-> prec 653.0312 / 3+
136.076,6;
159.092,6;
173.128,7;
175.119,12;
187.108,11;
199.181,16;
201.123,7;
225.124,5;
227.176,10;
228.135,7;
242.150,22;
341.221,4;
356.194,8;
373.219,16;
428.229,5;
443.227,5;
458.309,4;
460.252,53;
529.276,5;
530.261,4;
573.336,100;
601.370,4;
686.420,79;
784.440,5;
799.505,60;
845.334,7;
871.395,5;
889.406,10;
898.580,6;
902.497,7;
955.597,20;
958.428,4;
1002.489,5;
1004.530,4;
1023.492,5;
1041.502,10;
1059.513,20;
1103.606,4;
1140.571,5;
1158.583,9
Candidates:
- LQWTSTDGLGVLIISPTR (confident)
Mods: none
Calculated monoisotopic mass: 1956.0680 Da
Share of listed intensity explained: 88%
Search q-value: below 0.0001
Protein match: Probable ATP-dependent RNA helicase DDX10 (DDX10, Q13206)
Stretches of unproven order: L1-Q2, S5-G8, P16-T17
Assignments:
- 159.092: W immonium
- 173.128: internal IS-CO
- 175.119: y1+
- 199.181: internal LI-CO
- 201.123: internal IS
- 225.124: b2-NH3+
- 227.176: internal LI
- 228.135: internal GLG
- 242.150: b2+
- 356.194: y3-NH3+
- 373.219: y3+
- 428.229: b3+
- 443.227: y4-NH3+
- 460.252: y4+
- 529.276: b4+
- 573.336: y5+
- 686.420: y6+
- 799.505: y7+
- 871.395: b8-H2O+
- 889.406: b8+
- 898.580: y8+
- 955.597: y9+
- 1002.489: b9+
- 1041.502: b10-H2O+
- 1059.513: b10+
- 1140.571: b11-H2O+
- 1158.583: b11+

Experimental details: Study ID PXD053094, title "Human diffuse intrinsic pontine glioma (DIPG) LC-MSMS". Organism: Homo sapiens. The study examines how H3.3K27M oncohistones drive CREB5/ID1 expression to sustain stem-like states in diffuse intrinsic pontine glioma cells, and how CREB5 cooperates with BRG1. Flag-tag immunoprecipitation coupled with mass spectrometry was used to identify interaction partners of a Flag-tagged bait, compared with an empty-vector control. The peptides result from digestion with trypsin. Spectra from Q Exactive HF, fragmentation method HCD.